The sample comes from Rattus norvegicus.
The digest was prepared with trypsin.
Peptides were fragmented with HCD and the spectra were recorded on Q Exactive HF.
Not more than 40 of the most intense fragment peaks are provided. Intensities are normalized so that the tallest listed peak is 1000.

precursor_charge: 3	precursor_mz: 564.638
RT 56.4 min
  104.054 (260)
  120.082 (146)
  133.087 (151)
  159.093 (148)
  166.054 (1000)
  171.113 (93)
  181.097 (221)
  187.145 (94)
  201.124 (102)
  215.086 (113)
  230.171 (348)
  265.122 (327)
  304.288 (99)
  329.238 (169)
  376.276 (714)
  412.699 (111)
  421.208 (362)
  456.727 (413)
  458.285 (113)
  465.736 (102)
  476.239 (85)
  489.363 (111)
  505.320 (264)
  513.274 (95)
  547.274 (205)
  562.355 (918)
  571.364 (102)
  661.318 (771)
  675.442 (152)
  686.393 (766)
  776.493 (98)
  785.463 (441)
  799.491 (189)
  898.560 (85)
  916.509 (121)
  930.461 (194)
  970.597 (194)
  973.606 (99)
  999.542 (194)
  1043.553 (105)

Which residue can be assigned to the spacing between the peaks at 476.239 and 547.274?
Gap: 71.035 | Match: alanine (A) | Residue mass: 71.037

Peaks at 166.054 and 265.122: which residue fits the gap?
The spacing comes out at 99.068. That corresponds to valine (V), residue mass 99.068.

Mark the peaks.
y1 +M[+15.9949] 166.054
y2 +V 265.122
b2 +[+229.1629]-DM 476.239
b3 +A 547.274
b4 +N 661.318
b7 +PTA 930.461
y2-CH4SO 201.124
immonium M 104.054
whole tag 230.171

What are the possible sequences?
[+229.1629]-DMANPTALLLSAVM[+15.9949] 99%

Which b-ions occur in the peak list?
b2, b3, b4 and b7.

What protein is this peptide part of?
Isocitrate dehydrogenase [NAD] subunit alpha, mitochondrial (Idh3a, Q99NA5), residues 300 to 313.

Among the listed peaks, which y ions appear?
y1 and y2.